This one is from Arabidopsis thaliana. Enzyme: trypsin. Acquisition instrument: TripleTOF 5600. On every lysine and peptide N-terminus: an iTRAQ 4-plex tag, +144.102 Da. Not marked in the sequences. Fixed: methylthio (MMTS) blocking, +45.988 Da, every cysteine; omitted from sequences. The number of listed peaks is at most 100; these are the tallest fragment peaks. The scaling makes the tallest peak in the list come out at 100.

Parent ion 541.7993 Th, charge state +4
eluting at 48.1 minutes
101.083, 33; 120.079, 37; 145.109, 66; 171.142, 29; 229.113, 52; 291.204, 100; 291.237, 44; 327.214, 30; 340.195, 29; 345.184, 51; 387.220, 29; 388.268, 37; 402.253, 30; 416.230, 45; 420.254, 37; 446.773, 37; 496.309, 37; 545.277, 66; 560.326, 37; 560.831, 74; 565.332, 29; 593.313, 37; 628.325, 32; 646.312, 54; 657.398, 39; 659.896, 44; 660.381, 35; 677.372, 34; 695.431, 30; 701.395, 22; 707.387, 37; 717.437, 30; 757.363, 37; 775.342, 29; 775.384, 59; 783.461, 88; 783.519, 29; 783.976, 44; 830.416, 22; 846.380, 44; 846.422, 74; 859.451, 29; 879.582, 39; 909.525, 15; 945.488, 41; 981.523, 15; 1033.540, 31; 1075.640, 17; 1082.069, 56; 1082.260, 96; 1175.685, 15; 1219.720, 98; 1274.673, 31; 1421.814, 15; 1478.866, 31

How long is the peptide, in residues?
Number of residues: 16.

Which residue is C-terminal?
K = lysine.

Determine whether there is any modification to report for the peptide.
None to report.

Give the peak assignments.
420.254 y2 +EK
446.773 y5^2 +AKE
496.309 y6^2 +V
560.831 y7^2 +E
1219.720 y8 +V
659.896 y9^2 +V
695.431 y10^2 +A
345.184 b2 +AE
416.230 b3 +A
545.277 b4 +E
646.312 b5 +T
846.380 b7 +EA
945.488 b8 +V
402.253 y2-H2O
757.363 b6-H2O
145.109 intact tag

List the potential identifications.
AEAETEAVVEVAKEEK (99%)

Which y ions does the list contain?
y2, y5, y6, y7, y8, y9 and y10.